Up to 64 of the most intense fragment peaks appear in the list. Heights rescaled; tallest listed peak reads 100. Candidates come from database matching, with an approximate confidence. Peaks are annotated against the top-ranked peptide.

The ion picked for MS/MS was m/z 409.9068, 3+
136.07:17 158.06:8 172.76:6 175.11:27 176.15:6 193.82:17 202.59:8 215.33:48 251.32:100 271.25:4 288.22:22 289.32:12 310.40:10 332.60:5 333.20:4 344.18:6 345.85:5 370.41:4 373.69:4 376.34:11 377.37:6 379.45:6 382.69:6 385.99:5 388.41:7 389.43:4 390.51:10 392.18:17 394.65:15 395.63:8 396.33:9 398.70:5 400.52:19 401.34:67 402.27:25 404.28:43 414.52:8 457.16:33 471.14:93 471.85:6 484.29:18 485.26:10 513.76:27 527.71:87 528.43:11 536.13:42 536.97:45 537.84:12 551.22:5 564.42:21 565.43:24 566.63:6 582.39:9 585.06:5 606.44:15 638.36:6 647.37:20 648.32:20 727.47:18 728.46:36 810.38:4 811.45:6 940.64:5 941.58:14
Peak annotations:
y1 +R: 175.11
y2 +I: 288.22
y3 +L: 401.34
y4 +Y: 564.42
y5 +Y: 727.47
b1++ +[TMT6plex]-R: 193.82
b2++ +D: 251.32
b4++ +YY: 414.52
b5 +L: 940.64
b5++: 471.14
b6++ +I: 527.71
y1-NH3: 158.06
y2-NH3: 271.25
b2-NH3: 484.29
b3-NH3: 647.37
p-H2O+++: 404.28
immonium Y: 136.07
y3 M+1: 402.27
Candidate: [TMT6plex]-RDYYLIR (confidence 99%)
PTMs: a TMT 6/10/11-plex tag on the N-terminus
Precursor mass error: +0.9 ppm
Explained intensity: 51%
Backbone bonds with an ion: 6 of 6
Source protein: Vam6/Vps39-like protein (VPS39, Q96JC1)
Species: Homo sapiens
Order not shown by the fragments: none

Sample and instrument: Species: Homo sapiens. Recorded for this sample: run type: fraction series; strain: Jurkat; material: cells; health: T-cell acute lymphoblastic leukemia cell line; time: 4 hours; tmt channels: vehicle (DMSO) x3, ALV1 1 µM, ALV2 1 µM; fraction: 11. Enzyme: trypsin. Tandem mass spectra were obtained on Orbitrap Fusion Lumos by means of CID fragmentation. Expect fragment mass errors of up to 0.5 m/z.